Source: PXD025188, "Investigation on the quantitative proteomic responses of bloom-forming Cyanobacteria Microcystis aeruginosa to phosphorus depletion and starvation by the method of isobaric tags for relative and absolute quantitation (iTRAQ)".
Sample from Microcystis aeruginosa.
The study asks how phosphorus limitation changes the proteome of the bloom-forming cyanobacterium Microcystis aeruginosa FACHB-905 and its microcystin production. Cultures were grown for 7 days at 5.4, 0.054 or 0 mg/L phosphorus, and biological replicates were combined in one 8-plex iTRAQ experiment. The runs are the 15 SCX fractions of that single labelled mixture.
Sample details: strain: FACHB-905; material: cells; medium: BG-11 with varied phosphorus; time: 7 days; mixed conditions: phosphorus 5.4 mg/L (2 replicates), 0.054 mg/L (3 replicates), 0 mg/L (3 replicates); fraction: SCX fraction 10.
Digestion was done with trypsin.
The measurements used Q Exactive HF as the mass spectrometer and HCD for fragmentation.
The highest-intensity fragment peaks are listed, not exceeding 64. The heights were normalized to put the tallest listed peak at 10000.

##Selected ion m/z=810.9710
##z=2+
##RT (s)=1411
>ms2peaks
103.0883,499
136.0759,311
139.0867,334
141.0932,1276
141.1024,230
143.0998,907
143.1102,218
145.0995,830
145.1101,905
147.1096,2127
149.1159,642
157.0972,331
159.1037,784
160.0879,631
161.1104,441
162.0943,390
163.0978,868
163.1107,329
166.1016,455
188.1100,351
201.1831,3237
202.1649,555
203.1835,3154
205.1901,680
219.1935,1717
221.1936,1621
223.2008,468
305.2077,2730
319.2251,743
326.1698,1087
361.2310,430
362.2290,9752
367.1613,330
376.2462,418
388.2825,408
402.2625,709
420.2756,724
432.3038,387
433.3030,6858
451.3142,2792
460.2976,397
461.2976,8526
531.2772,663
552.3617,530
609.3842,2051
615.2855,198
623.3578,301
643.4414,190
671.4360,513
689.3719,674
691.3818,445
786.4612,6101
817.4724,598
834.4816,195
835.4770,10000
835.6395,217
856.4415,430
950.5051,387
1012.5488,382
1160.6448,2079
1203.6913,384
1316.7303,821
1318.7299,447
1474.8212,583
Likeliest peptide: (itraq8)-GVPLDPEGTK(itraq8) 99%
Monoisotopic mass: 1619.9344 Da; Precursor mass error: -4.3 ppm; Bonds covered: 7 of 9; Species: Microcystis aeruginosa; Order not shown by the fragments: P3-L4, P6-E7
Fragment annotation:
305.2077 cleaved tag
326.1698 int(PLD)
362.2290 b1
433.3030 a2
451.3142 y1
461.2976 b2
552.3617 y2
609.3842 y3
643.4414 a4
671.4360 b4
786.4612 b5
817.4724 y5-18
835.4770 y5
950.5051 y6
1012.5488 b7
1160.6448 y8